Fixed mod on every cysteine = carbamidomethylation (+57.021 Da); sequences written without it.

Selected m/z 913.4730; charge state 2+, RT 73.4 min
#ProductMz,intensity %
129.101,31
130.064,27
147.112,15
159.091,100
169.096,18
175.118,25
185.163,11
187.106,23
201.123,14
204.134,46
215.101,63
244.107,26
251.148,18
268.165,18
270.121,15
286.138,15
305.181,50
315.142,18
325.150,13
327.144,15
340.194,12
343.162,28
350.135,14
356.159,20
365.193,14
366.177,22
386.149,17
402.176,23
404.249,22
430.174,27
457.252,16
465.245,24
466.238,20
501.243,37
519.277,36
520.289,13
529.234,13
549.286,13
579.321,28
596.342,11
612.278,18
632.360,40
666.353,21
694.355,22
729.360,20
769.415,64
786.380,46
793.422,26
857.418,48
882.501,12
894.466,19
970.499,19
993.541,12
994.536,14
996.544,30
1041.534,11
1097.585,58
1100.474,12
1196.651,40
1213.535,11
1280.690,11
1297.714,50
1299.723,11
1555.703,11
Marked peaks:
129.101: y1-18
147.112: y1
159.091: Imm-W
187.106: a2
201.123: internal-TV
204.134: y2
215.101: b2
244.107: internal-GW
251.148: internal-IH
286.138: b3
305.181: y3
315.142: internal-AGW
325.150: b4-18
343.162: b4
365.193: internal-NIH
366.177: internal-HLD
404.249: y4
430.174: internal-DAGW
465.245: internal-HLDV
466.238: internal-TNIH
501.243: a5
519.277: y5
529.234: b5
612.278: b6-18
632.360: y6
729.360: b7
769.415: y7
882.501: y8
996.544: y9
1097.585: y10
1196.651: y11
1280.690: y12-17
1297.714: y12
Peptide matches:
1) VDAGWTVTNIHLDVTGK [99%]
Modified residues: none
Formula: C81H128N22O26
Monoisotopic mass: 1824.9370 Da
Cleavages seen: 15 of 16
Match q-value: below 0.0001
Protein: Osmotically inducible, stress-inducible membrane protein (osmC, A0A0K2GCW1)
Residues: 87-103
Taxon: Nitrospira moscoviensis
Observed mass: 1824.931 Da
Order not shown by the fragments: V1-D2

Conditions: This sample is of Nitrospira moscoviensis origin. Conditions of this sample: run type: fraction series; strain: M-1; genome: NZ_CP011801.1; material: cells; medium: NOB mineral salts medium with nitrite; setting: membrane bioreactor, steady state; extract: soluble protein fraction, high pH reversed-phase fractionated; fraction: high pH fraction 6. Protease used: trypsin. Instrument of acquisition: Q Exactive.